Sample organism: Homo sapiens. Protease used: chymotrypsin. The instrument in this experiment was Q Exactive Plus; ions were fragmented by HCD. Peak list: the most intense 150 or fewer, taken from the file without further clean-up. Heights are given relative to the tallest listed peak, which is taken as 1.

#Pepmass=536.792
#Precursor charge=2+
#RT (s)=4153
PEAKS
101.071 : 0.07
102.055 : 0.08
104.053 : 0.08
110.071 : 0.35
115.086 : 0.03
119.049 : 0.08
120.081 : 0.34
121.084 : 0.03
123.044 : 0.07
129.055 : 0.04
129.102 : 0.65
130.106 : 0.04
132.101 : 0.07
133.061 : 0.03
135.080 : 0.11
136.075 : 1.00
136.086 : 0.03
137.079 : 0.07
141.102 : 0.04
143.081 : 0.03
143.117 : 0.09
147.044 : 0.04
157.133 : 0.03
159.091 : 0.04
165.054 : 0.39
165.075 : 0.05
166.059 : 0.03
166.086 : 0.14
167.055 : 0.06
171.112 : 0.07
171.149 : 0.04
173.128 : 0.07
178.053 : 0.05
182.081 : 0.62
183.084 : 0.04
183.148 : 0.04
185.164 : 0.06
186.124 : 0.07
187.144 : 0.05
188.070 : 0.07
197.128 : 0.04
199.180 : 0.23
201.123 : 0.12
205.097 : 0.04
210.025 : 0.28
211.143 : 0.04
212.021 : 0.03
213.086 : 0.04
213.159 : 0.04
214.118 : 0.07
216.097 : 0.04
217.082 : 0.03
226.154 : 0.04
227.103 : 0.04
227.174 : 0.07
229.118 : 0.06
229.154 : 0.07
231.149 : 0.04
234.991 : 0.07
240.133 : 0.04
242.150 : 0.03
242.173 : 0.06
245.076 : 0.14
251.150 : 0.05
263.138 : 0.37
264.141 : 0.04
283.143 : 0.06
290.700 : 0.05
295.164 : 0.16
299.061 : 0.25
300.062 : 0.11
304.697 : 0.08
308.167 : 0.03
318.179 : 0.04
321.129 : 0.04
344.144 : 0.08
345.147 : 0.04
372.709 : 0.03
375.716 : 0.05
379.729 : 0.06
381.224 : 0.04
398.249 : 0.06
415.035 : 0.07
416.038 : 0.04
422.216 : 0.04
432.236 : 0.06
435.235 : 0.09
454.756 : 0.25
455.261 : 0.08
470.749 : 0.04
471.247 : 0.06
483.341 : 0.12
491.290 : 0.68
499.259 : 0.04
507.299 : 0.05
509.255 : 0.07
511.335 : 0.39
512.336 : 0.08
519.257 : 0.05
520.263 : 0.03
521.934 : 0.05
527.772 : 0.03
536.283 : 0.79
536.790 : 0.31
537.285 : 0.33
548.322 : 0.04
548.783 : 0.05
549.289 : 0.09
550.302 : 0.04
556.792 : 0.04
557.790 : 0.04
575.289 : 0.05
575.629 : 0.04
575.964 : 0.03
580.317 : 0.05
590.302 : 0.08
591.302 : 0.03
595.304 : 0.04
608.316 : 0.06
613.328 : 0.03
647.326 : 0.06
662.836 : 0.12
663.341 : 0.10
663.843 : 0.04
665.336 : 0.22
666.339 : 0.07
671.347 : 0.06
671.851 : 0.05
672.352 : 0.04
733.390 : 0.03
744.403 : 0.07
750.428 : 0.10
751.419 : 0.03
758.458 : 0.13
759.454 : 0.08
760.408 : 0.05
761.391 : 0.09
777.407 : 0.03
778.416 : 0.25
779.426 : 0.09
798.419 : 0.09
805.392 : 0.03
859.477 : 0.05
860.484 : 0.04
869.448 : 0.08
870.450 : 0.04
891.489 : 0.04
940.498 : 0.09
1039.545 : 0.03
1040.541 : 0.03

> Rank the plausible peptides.
GIHNSVGILY - 99%

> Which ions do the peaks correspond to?
110.071 immonium H; 136.075 immonium Y; 137.079 immonium Y isotope; 143.117 a2; 171.112 b2; 182.081 y1; 183.084 y1 isotope; 295.164 y2; 308.167 b3; 422.216 b4; 509.255 b5; 536.790 parent(2+); 580.317 a6; 590.302 b6-H2O; 591.302 b6-H2O isotope; 608.316 b6; 647.326 b7-H2O; 665.336 b7; 666.339 b7 isotope; 750.428 a8; 760.408 b8-H2O; 761.391 b8-NH3; 778.416 b8; 779.426 b8 isotope; 891.489 b9

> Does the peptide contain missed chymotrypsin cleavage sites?
Cleavage was missed after L9, for a total of 1.

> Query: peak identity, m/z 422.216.
You are looking at b4 at m/z 422.216, which corresponds to the first 4 residues (GIHN), charge 1+.

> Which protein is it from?
Monocarboxylate transporter 8 (SLC16A2, P36021), residues 116 to 125.

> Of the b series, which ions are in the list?
b2, b3, b4, b5, b6, b7, b8 and b9.